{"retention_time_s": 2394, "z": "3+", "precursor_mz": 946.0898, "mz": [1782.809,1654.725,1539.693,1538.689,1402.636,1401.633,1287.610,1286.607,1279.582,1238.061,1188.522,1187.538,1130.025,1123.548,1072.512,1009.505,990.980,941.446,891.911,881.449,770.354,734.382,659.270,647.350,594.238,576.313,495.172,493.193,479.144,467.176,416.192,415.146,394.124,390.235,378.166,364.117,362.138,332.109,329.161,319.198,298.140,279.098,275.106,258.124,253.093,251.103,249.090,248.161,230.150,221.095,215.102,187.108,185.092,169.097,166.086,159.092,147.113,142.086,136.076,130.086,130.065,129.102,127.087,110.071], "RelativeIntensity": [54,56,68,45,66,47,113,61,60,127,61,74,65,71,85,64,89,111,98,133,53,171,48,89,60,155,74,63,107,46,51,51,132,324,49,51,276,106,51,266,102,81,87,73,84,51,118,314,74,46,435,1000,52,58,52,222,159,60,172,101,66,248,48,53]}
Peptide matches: {"DVM(ox)TDDYVVKDHDYN(deam)QFSAWAATK": "medium, 65%", "none of these": "very low, 35%"}
What each peak is: y1 at 147.113 | y2 at 248.161 | y3 at 319.198 | y4 at 390.235 | y5 at 576.313 | y6 at 647.350 | y7 at 734.382 | y8 at 881.449 | y9 at 1009.505 | y11 at 1287.610 | y12 at 1402.636 | y13 at 1539.693 | y13++ at 770.354 | y14 at 1654.725 | y15 at 1782.809 | y15++ at 891.911 | y16++ at 941.446 | y17++ at 990.980 | y18++ at 1072.512 | y19++ at 1130.025 | y20++ at 1187.538 | y21++ at 1238.061 | b2 at 215.102 | b3 at 362.138 | y1-H2O at 129.102 | y1-NH3 at 130.086 | y2-H2O at 230.150 | b3-CH4SO at 298.140 | a2 at 187.108 | M(ox)T-CO internal at 221.095 | M(ox)T internal at 249.090 | DY-CO internal at 251.103 | DH internal at 253.093 | AW internal at 258.124 | DY internal at 279.098 | AWA internal at 329.161 | TDD internal at 332.109 | M(ox)TD internal at 364.117 | DYV internal at 378.166 | DDY internal at 394.124 | SAWA internal at 416.192 | M(ox)TDD internal at 479.144 | DDYV internal at 493.193 | TDDY internal at 495.172 | immonium H at 110.071 | immonium Y at 136.076 | immonium W at 159.092

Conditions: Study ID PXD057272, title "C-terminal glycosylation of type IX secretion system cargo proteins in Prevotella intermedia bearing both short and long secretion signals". The sample analysed here came from Prevotella intermedia ATCC 25611 = DSM 20706. Protein digestion was performed with trypsin. Acquired on Orbitrap Fusion Lumos.